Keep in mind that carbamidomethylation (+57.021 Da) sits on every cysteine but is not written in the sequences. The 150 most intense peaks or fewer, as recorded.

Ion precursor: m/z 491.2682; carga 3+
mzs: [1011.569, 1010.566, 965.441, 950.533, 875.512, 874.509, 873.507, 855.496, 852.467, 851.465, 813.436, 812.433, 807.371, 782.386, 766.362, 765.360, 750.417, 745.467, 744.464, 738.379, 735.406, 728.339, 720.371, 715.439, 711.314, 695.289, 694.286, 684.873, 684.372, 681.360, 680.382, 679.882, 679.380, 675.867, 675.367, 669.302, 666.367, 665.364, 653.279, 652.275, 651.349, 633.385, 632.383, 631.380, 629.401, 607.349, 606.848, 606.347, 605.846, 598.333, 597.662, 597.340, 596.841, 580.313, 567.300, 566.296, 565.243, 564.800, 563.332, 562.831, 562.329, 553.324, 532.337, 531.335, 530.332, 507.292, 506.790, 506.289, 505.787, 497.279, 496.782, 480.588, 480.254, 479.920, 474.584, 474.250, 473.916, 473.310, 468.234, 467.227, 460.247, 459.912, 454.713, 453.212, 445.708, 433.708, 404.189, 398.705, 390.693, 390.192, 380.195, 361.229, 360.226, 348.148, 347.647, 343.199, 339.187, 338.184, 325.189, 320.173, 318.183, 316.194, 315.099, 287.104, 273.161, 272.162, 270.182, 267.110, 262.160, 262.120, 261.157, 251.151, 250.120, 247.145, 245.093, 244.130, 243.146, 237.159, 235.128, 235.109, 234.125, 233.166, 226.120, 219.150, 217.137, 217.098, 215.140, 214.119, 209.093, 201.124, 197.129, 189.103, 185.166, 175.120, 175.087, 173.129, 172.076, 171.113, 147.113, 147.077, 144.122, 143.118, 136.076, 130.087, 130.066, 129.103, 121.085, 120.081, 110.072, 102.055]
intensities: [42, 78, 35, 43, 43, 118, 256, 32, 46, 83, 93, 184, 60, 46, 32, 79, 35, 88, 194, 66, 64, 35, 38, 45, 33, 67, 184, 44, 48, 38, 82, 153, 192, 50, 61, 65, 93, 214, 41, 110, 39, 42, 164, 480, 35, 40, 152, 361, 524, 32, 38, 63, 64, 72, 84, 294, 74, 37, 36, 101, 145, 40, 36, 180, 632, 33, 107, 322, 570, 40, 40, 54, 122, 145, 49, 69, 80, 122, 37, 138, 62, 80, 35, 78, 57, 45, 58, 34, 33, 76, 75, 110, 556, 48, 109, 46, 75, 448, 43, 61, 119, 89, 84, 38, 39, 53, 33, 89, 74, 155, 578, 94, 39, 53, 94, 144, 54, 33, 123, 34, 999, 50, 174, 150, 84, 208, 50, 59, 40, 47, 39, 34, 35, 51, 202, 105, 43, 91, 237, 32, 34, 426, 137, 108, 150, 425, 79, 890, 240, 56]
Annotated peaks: {"147.113": "y1", "261.157": "y2", "360.226": "y3", "473.310": "y4", "237.159": "y4++", "530.332": "y5", "631.380": "y6", "316.194": "y6++", "744.464": "y7", "873.507": "y8", "1010.566": "y9", "505.787": "y9++", "562.329": "y10++", "605.846": "y11++", "679.380": "y12++", "262.120": "b2", "728.339": "b6", "129.103": "y1-H2O", "130.087": "y1-NH3", "243.146": "y2-H2O", "244.130": "y2-NH3", "343.199": "y3-NH3", "855.496": "y8-H2O", "496.782": "y9-H2O++", "497.279": "y9-NH3++", "553.324": "y10-H2O++", "596.841": "y11-H2O++", "245.093": "b2-NH3", "711.314": "b6-NH3", "234.125": "a2", "143.118": "int GI-CO", "171.113": "int GI", "173.129": "int SL-CO", "197.129": "int LT-H2O", "201.124": "int SL", "214.119": "int VN", "215.140": "int LT", "217.098": "int FS-H2O", "235.109": "int FS", "251.151": "int LH", "267.110": "int HE", "270.182": "int GIV", "272.162": "int LTG", "320.173": "int SLH-H2O", "338.184": "int SLH", "380.195": "int LHE", "467.227": "int SLHE", "102.055": "immonium E", "110.072": "immonium H", "120.081": "immonium F", "121.085": "immonium F isotope", "144.122": "int GI-CO isotope", "235.128": "a2 isotope", "262.160": "y2 isotope", "339.187": "int SLH isotope", "361.229": "y3 isotope", "468.234": "int SLHE isotope", "506.289": "y9++ isotope", "506.790": "y9++ 2nd isotope", "507.292": "y9++ 3rd isotope", "531.335": "y5 isotope", "532.337": "y5 2nd isotope", "562.831": "y10++ isotope", "563.332": "y10++ 2nd isotope", "597.340": "y11-H2O++ isotope", "606.347": "y11++ isotope", "606.848": "y11++ 2nd isotope", "607.349": "y11++ 3rd isotope", "632.383": "y6 isotope", "633.385": "y6 2nd isotope", "679.882": "y12++ isotope", "680.382": "y12++ 2nd isotope", "745.467": "y7 isotope", "874.509": "y8 isotope", "875.512": "y8 2nd isotope", "1011.569": "y9 isotope"}
Peptide call: NFSLHELTGIVNK - 99%
PTMs: none | Precursor mass error: -0.2 ppm | Explained intensity: 70% | Cleavages seen: 12 of 12 | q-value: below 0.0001 | Measured neutral mass: 1470.783 Da

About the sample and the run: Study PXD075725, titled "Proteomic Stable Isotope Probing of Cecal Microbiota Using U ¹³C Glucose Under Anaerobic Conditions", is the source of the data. Proteomic stable isotope probing was used to identify active members of mouse cecal microbiota that assimilate carbon from glucose. Cecal microbiota were incubated anaerobically in deoxygenated M9 medium with 100% U-13C glucose, and proteins were analysed by metaproteomics to measure 13C incorporation. Sample conditions: organism: mouse cecal microbiota; treatment: 100% U-13C glucose labelling; medium: deoxygenated M9 medium with 0.3 g/L sodium thioglycolate; setting: anaerobic incubation. Enzymatic digestion was performed using trypsin. Mass spectrometer Orbitrap Fusion Lumos, fragmentation HCD.